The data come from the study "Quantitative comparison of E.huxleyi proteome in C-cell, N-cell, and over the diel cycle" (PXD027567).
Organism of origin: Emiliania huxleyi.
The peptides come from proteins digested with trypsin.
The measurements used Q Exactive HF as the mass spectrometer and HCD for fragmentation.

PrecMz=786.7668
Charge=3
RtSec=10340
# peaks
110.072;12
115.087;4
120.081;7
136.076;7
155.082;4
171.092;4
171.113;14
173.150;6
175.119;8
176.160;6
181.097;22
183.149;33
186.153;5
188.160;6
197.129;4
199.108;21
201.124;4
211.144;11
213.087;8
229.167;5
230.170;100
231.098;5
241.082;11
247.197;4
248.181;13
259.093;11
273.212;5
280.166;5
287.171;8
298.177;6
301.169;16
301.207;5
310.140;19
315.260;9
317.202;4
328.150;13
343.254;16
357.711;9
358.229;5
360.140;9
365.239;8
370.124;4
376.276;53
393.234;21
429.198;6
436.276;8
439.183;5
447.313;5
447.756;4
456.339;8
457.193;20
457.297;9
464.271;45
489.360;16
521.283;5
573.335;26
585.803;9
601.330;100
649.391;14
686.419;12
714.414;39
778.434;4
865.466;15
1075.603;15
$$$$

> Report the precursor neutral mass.
Subtract 1.00728 from the m/z and multiply the result by 3: 2357.279 Da.

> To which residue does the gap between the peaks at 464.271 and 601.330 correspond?
Subtraction gives 137.059, which matches the residue mass of histidine (H) (137.059).

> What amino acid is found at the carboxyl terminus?
K (lysine).

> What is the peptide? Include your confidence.
(+229.16)-YAHIPTEEIPLSEC(+57.02)LK(+229.16)
How sure: 0.99

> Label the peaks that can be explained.
immonium H	110.072
immonium Y	136.076
int PT-CO	171.113
int PT-H2O	181.097
int IP-CO	183.149
int PT	199.108
int LS	201.124
int IP	211.144
int TE-H2O	213.087
whole tag	230.170
int TE	231.098
int EE-H2O	241.082
int EE	259.093
int PLS-H2O	280.166
int PLS	298.177
b3++	301.169
int PTE-H2O	310.140
int PTE	328.150
b4++	357.711
int TEE	360.140
a1	365.239
y1	376.276
b1	393.234
a2	436.276
b6-H2O++	447.756
int PTEE	457.193
b2	464.271
y2	489.360
b7++	521.283
a3	573.335
b8++	585.803
b3	601.330
y3	649.391
a4	686.419
b4	714.414
y4	778.434
y5	865.466
y7	1075.603

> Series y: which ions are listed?
y1, y2, y3, y4, y5 and y7.

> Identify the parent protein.
Phosphoglycerate mutase (EMIHUDRAFT_456563, R1EV79), residues 181 to 196.

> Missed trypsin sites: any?
No missed cleavages.